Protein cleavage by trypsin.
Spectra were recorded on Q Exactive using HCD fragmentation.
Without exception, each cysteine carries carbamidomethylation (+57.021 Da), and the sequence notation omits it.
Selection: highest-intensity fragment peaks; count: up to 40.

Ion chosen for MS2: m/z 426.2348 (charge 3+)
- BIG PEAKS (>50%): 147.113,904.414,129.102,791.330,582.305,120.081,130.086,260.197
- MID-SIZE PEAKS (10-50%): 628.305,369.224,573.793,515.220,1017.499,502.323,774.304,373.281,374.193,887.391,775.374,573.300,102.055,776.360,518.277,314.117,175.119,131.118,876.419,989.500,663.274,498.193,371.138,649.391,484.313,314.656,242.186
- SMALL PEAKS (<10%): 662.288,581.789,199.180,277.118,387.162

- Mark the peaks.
  102.055 is Imm-E | 120.081 is Imm-F | 129.102 is y1-H2O | 130.086 is y1-NH3 | 147.113 is y1 | 242.186 is y2-H2O | 260.197 is y2 | 277.118 is int(FE) | 314.656 is b5^2+ | 373.281 is y3 | 387.162 is int(RDD) | 484.313 is y4-H2O | 502.323 is y4 | 515.220 is int(QRDD) | 518.277 is y8^2+ | 573.300 is y9-H2O^2+ | 573.793 is y9-NH3^2+ | 582.305 is y9^2+ | 628.305 is b5 | 649.391 is y5 | 775.374 is b6 | 876.419 is a7 | 887.391 is b7-NH3 | 904.414 is b7 | 989.500 is a8 | 1017.499 is b8

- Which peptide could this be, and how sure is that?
  * LQRDDFEILK	0.99